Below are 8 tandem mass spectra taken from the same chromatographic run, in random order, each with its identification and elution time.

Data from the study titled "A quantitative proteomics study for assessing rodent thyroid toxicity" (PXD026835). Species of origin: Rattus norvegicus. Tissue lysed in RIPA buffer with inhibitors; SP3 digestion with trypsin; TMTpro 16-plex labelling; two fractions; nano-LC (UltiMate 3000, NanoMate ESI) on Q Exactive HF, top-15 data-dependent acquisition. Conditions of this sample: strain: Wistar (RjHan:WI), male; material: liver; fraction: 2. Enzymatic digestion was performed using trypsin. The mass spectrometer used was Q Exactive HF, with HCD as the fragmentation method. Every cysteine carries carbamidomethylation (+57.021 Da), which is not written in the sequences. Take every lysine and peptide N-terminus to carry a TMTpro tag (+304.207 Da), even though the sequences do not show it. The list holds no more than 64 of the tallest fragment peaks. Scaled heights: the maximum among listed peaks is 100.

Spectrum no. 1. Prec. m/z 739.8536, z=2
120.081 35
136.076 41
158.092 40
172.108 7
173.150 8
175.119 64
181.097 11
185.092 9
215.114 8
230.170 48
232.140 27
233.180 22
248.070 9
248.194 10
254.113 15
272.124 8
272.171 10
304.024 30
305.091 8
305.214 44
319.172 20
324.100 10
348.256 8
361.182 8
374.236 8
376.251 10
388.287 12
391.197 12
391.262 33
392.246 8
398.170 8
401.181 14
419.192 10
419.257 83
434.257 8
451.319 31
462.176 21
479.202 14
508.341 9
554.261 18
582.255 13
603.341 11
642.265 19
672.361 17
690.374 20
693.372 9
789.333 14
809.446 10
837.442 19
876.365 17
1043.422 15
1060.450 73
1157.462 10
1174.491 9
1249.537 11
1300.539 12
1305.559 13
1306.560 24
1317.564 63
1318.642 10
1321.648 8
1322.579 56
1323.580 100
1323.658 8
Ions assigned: F immonium 120.08, Y immonium 136.08, y1-NH3 158.09, y1 175.12, int PS 185.09, y2-NH3 215.11, y2 232.14, int CS 248.07, int PSS-H2O 254.11, int PSS 272.12, int CSG 305.09, whole tag 305.21, y3 319.17, int YC 324.10, a1 391.26, int SFY 398.17, int PSSF 419.19, b1 419.26, y4-NH3 462.18, y4 479.20, int PSSFY 582.26, b3 603.34, y5 642.27, b4-H2O 672.36, b4 690.37, y6 789.33, a5 809.45, b5 837.44, y7 876.37, y9-NH3 1043.42, y9 1060.45
Potential peptides:
1. NPSSFYCSGR | 99%
Eluted at 49.3 min

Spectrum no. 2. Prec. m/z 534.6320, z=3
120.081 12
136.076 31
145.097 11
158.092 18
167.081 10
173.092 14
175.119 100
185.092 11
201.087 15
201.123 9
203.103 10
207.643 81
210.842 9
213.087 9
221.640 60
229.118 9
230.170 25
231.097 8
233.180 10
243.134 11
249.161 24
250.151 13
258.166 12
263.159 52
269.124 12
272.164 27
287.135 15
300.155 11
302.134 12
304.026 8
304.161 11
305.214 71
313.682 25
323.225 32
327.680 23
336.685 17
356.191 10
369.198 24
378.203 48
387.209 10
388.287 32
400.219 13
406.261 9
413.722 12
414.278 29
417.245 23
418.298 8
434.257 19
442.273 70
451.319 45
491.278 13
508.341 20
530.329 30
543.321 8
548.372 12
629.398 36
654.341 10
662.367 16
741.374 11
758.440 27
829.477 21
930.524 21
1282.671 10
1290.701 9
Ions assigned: int TA-CO 145.10, y1-NH3 158.09, int TA 173.09, y1 175.12, int AE 201.09, int EV-CO 201.12, int TE-CO 203.10, int TE-H2O 213.09, b1^2 221.64, int EV 229.12, int TE 231.10, int LE 243.13, b2-H2O^2 263.16, b2^2 272.16, y2-NH3 287.14, int AEV 300.16, int ETA 302.13, y2 304.16, whole tag 305.21, b3-H2O^2 327.68, b3^2 336.69, b4-H2O^2 378.20, b4^2 387.21, y3-NH3 400.22, b5-H2O^2 413.72, a1 414.28, y3 417.25, b1 442.27, y4 530.33, b2 543.32, y5 629.40, y6 758.44, y7 829.48, y8 930.52
Potential peptides:
1. HTETAEVLLER | 99%
Eluted at 49.7 min

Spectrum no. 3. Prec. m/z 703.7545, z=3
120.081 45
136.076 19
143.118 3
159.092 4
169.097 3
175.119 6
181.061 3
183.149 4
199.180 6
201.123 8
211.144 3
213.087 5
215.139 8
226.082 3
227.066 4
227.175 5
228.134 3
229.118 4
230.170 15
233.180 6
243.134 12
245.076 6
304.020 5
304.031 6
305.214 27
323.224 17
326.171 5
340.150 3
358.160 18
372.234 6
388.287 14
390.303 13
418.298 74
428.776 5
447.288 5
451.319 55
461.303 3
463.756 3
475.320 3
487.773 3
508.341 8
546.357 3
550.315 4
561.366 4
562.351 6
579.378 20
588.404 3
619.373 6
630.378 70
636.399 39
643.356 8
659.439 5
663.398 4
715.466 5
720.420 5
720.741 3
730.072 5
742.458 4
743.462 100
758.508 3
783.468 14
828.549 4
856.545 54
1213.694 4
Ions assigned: F immonium 120.08, int LL-CO 199.18, int DL-CO 201.12, int PD 213.09, int LE-CO 215.14, int ED-H2O 227.07, int LL 227.18, int DL 229.12, int LE 243.13, int ED 245.08, whole tag 305.21, int PDL 326.17, int LED-H2O 340.15, int LED 358.16, a1 390.30, b1 418.30, y1 451.32, y2-H2O 561.37, y2-NH3 562.35, y2 579.38, y3-NH3 619.37, b3 630.38, y3 636.40, a4 715.47, b4 743.46, y4 783.47, a5 828.55, b5 856.55, b8 1213.69
Potential peptides:
1. LPDLLLEDLFGQK | 99%
Eluted at 124.4 min

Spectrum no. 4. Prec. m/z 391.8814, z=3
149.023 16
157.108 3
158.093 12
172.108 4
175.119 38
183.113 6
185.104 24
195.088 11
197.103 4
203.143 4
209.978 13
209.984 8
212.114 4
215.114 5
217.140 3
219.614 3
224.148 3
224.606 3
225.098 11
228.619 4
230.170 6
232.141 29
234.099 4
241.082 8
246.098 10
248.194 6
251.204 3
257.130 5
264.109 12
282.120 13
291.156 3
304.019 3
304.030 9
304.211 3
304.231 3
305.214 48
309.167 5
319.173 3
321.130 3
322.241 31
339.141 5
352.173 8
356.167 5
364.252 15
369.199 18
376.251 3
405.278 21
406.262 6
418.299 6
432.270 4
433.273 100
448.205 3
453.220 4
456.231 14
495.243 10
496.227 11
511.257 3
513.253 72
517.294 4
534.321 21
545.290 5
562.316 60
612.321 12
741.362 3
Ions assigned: y1-H2O 157.11, y1-NH3 158.09, y1 175.12, y3^2 185.10, int HG 195.09, int SH-CO 197.10, y2-NH3 215.11, y4-H2O^2 219.61, int SH 225.10, y4^2 228.62, y2 232.14, y5^2 257.13, int GSH-H2O 264.11, int GSH 282.12, whole tag 305.21, int GSHG 339.14, y3-NH3 352.17, y3 369.20, a1 405.28, b1 433.27, y4 456.23, y5-H2O 495.24, y5-NH3 496.23, y5 513.25, a2 534.32, b2-NH3 545.29, b2 562.32, y6 612.32, y7 741.36
Potential peptides:
1. QEVGSHGR | 99%
Eluted at 14.4 min

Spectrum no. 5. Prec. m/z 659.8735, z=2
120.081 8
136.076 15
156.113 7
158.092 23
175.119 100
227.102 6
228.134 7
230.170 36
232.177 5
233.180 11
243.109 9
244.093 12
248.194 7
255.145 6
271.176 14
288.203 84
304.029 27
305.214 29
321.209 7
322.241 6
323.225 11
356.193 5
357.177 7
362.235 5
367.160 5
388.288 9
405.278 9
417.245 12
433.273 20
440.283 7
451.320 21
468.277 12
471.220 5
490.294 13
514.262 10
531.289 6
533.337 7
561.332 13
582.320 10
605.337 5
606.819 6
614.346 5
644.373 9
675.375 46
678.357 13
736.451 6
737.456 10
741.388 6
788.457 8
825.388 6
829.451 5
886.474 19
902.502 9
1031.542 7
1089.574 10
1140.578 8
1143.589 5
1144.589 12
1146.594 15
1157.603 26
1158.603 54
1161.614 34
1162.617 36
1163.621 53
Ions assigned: y1-NH3 158.09, y1 175.12, int NI 228.13, int GAN 243.11, int NE 244.09, y2-NH3 271.18, y2 288.20, whole tag 305.21, int GANI 356.19, int INE 357.18, a1 405.28, y3 417.25, b1 433.27, int NINE 471.22, b2 490.29, y4-NH3 514.26, y4 531.29, a3 533.34, b3 561.33, y5 644.37, b4 675.38, y6-NH3 741.39, b5 788.46, y7 829.45, y8 886.47, b6 902.50, b7 1031.54
Potential peptides:
1. QGANINEIR | 99%
Eluted at 41.3 min

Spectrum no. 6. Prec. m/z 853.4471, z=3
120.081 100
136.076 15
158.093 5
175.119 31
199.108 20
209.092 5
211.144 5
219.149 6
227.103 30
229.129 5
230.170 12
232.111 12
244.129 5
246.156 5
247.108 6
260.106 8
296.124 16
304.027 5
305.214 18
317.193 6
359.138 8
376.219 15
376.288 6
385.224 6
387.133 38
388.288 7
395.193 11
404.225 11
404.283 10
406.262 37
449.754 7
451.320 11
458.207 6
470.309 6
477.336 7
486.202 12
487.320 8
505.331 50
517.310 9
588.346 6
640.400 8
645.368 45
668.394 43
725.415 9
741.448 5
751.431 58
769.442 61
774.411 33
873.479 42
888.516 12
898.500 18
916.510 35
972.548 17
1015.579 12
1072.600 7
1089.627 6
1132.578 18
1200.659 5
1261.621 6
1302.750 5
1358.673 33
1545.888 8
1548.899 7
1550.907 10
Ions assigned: F immonium 120.08, Y immonium 136.08, y1-NH3 158.09, y1 175.12, int PE-CO 199.11, int PE-H2O 209.09, int PE 227.10, y2-NH3 229.13, int CV-CO 232.11, y2 246.16, int CV 260.11, whole tag 305.21, y3 317.19, int PEC 387.13, y4 404.23, b1 406.26, a2 477.34, int PECV 486.20, b2-H2O 487.32, b2 505.33, y5 517.31, y6 588.35, a3 640.40, y7 645.37, b3 668.39, a4 741.45, b4-H2O 751.43, b4 769.44, y8 774.41, y9 873.48, a5 888.52, b5-H2O 898.50, b5 916.51, y10 972.55, b6 1015.58, b7 1072.60, y11 1132.58, b8 1200.66, y12 1261.62, y13 1358.67
Potential peptides:
1. TVYTFVGQPECVVEGALSAAR | 99%
Eluted at 107.6 min

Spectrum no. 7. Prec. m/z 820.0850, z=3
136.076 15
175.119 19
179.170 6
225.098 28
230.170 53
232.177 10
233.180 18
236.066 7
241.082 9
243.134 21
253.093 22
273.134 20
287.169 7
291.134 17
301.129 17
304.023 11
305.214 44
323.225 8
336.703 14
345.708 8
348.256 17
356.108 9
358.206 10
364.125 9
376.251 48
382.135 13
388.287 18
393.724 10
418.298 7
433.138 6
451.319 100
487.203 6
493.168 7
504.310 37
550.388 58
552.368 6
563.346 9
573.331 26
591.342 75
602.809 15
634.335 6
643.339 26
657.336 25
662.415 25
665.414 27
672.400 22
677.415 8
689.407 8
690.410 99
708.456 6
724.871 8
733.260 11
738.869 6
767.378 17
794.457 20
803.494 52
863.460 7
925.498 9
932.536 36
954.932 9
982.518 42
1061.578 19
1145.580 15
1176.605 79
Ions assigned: Y immonium 136.08, int DH-CO 225.10, int LE 243.13, int DH 253.09, int HY-CO 273.13, int HY 301.13, whole tag 305.21, a1 348.26, int EDH-H2O 364.13, b1 376.25, int EDH 382.14, int GMED 433.14, y1 451.32, int LEED 487.20, b2 504.31, y2 550.39, a3 563.35, b3-H2O 573.33, b3 591.34, b9^2 657.34, a4 662.42, y3 665.41, b4-H2O 672.40, b4 690.41, b10^2 738.87, b11^2 767.38, y4 794.46, b5 803.49, y5 925.50, b6 932.54, b14^2 954.93, y6 982.52, b7 1061.58, y7 1145.58, b8 1176.61
Potential peptides:
1. AQSVLEEDHYGMEDVK | 99%
Eluted at 70.5 min

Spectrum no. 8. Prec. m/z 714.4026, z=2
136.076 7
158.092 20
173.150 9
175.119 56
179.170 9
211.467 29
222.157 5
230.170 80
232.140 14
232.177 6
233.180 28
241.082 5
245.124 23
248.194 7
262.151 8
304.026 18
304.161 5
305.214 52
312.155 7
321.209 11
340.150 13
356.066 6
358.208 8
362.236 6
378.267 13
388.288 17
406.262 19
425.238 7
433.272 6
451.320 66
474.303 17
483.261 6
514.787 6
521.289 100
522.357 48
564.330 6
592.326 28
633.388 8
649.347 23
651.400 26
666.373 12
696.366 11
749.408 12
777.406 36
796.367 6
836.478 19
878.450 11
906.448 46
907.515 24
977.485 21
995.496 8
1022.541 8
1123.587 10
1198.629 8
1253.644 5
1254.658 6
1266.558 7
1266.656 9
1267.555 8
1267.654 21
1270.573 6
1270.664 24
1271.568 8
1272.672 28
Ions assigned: whole tag 305.21, a1 378.27, b1 406.26, y1 451.32, b2 521.29, y2 522.36, a3 564.33, b3 592.33, y3-H2O 633.39, b4 649.35, y3 651.40, a5 749.41, b5 777.41, y5 836.48, a6 878.45, b6 906.45, y6 907.52, b7 977.49, y7 1022.54
Potential peptides:
1. TDAGQEAK | 99%
Eluted at 32.8 min